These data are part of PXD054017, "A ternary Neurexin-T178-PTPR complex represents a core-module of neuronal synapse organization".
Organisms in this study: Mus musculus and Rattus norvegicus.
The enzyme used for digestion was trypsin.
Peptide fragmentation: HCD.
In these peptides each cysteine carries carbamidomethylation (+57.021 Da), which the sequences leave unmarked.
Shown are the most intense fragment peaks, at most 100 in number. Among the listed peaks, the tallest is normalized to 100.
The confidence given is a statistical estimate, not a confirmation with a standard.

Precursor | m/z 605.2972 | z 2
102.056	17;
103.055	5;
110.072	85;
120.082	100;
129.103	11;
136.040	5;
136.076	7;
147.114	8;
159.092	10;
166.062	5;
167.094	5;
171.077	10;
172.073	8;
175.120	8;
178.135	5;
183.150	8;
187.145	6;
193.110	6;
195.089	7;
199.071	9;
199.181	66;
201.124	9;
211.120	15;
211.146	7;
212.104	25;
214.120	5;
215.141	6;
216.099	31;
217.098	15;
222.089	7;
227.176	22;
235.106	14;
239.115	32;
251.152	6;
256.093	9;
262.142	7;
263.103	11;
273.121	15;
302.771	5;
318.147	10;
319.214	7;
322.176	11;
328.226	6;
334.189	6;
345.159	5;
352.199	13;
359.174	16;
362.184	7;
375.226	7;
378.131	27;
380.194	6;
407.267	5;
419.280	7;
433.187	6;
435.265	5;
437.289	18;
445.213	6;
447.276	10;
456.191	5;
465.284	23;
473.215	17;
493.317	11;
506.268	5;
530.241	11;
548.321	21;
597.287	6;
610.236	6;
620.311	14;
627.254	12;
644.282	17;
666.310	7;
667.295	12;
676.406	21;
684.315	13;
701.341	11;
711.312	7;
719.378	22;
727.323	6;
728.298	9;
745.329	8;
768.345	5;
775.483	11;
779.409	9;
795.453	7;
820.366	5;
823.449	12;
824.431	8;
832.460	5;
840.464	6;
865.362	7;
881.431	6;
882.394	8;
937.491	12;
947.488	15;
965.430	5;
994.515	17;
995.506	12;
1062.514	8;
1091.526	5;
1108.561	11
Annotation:
  147.114 y1
  262.142 y2
  375.226 y3
  506.268 y4
  620.311 y5
  719.378 y6
  832.460 y7
  947.488 y8
  1062.514 y9
  263.103 b2
  378.131 b3
  129.103 y1-18
  235.106 a2
  120.082 imm(F)
Assignment: FDDIVNMLDK
Assignment confidence: 0.99
Other candidates: none close
Modified residues: none
Formula: C53H84N12O18S
Bonds covered: 9 of 9
Protein match: Ephrin type-A receptor 5 (Epha5, P54757)
Position in protein: 927-936
Organism: Rattus norvegicus
Order taken from the database: none